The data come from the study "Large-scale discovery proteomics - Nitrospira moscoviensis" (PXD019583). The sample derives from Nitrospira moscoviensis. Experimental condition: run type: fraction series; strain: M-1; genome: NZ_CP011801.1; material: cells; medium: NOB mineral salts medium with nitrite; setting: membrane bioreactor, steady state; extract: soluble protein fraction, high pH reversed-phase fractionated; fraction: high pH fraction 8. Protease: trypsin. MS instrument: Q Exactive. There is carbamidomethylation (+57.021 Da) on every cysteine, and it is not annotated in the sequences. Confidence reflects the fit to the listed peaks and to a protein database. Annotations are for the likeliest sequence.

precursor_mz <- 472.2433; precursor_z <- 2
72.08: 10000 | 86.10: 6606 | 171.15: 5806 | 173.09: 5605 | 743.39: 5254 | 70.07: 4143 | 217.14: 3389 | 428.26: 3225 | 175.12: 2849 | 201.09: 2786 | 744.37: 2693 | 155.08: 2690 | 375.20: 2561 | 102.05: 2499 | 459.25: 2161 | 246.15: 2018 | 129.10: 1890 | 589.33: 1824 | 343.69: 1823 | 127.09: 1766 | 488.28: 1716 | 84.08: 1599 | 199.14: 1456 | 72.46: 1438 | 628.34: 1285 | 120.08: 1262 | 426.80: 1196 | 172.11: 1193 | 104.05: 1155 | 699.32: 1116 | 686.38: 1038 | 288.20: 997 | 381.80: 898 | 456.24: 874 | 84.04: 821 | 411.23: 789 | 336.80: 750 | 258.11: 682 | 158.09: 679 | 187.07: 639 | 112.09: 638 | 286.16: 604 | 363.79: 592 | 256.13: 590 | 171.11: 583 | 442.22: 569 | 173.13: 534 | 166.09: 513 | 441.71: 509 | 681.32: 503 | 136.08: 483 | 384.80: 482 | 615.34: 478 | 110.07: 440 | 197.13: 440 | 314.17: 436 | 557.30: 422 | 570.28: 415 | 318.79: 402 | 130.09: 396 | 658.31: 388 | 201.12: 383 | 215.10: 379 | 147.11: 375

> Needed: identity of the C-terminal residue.
Arginine (R)

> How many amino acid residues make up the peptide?
Residue count: 9.

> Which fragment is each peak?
[(175.12, "y1"), (246.15, "y2"), (375.20, "y3"), (488.28, "y4"), (589.33, "y5"), (686.38, "y6"), (343.69, "y6^2"), (201.09, "b2"), (258.11, "b3"), (158.09, "y1-NH3"), (286.16, "y5-H2O^2"), (173.09, "a2"), (256.13, "int GPT"), (70.07, "immonium P"), (84.04, "immonium E-H2O"), (86.10, "immonium L/I"), (102.05, "immonium E"), (112.09, "immonium R-NH3")]

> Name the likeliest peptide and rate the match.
{"AEGPTIEAR": "firm, 99%"}